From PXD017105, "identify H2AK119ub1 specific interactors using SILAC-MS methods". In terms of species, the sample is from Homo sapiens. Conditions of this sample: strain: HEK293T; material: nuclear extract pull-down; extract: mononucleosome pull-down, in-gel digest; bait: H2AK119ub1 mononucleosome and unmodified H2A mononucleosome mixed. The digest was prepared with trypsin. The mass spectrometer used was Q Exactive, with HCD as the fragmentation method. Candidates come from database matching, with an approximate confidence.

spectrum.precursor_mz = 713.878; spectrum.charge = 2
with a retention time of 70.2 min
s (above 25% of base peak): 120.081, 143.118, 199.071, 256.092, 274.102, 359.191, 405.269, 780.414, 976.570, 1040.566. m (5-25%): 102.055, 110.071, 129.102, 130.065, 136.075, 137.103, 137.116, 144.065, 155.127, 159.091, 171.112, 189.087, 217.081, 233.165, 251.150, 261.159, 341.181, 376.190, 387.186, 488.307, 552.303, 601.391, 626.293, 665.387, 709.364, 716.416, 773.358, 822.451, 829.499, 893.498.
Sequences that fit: {"DTGIFLDLM[Oxidation]HLK[Label:13C(6)15N(2)]": 0.99}
Chemical formula: C58[13C]6H103N13[15N]2O19S; Monoisotopic mass: 1425.7417 Da; Bonds covered: 9 of 11; Protein match: X-ray repair cross-complementing protein 6 (XRCC6, P12956); Residues: 195-206; Neutral mass: 1425.741 Da; Order taken from the database: D1-T2, H10-L11
Peak labels:
256.092	b3-H2O+
120.081	imm F
274.102	b3+
199.071	b2-H2O+
976.570	y8-CH4SO+
143.118	internal GI-CO
1040.566	y8+
359.191	a4+
405.269	y3+
780.414	y6+
217.081	b2+
189.087	a2+
829.499	y7-CH4SO+
893.498	y7+
233.165	internal IF-CO
716.416	y6-CH4SO+
387.186	b4+
110.071	imm H
155.127	y1+
251.150	internal HL
665.387	y5+
171.112	internal GI
601.391	y5-CH4SO+
137.116	y1-H2O+
552.303	y4+
488.307	y4-CH4SO+
261.159	internal IF